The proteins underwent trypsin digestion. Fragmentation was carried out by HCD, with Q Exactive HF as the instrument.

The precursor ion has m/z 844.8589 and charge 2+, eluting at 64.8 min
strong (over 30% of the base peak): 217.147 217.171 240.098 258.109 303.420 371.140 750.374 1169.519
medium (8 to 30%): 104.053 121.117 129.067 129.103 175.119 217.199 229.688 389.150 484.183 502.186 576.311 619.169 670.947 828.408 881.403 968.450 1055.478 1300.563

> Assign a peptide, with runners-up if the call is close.
EQMMNSSMSSGSGSLR
Match confidence: 99%
Competing matches: none close

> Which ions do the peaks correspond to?
104.05 = imm(M), 175.12 = y1, 240.10 = b2-H2O, 258.11 = b2, 371.14 = b3-H2O, 389.15 = b3, 502.19 = b4-H2O, 576.31 = y6, 750.37 = y8, 968.45 = y10, 1055.48 = y11, 1169.52 = y12, 1300.56 = y13

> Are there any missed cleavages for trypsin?
Zero missed sites.

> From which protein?
Disks large homolog 3 (DLG3, Q92796), residues 482 to 497.

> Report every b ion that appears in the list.
b2 and b3.